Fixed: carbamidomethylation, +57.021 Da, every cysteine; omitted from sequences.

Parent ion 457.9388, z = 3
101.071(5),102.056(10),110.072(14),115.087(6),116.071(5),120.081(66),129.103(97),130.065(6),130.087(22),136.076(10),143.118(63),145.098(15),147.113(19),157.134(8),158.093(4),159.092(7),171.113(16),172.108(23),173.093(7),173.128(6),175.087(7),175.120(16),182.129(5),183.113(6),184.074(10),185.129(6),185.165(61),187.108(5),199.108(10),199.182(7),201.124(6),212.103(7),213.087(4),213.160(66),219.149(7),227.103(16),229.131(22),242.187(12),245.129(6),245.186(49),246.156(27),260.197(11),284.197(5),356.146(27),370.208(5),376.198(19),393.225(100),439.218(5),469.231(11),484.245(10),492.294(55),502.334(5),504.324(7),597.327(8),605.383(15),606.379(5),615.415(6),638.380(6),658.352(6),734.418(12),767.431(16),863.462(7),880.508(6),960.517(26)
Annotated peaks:
m/z 246.156: y2
m/z 393.225: y3
m/z 492.294: y4
m/z 605.383: y5
m/z 734.418: y6
m/z 863.462: y7
m/z 960.517: y8
m/z 171.113: b2
m/z 284.197: b3
m/z 767.431: b7
m/z 880.508: b8
m/z 172.108: y1-17
m/z 229.131: y2-17
m/z 376.198: y3-17
m/z 143.118: a2
m/z 185.165: internal LV-28
m/z 199.108: internal PE-28
m/z 213.160: internal LV
m/z 227.103: internal PE
m/z 242.187: internal LK
m/z 356.146: internal PEE
m/z 469.231: internal PEEL
m/z 102.056: imm. E
m/z 120.081: imm. F
ID: GLLKPEELVFGR[+14.0157] (about even)

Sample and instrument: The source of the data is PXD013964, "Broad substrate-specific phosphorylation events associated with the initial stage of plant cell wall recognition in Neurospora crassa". The biological source of the sample is Neurospora crassa. Protein cleavage by trypsin. Instrument = Q Exactive.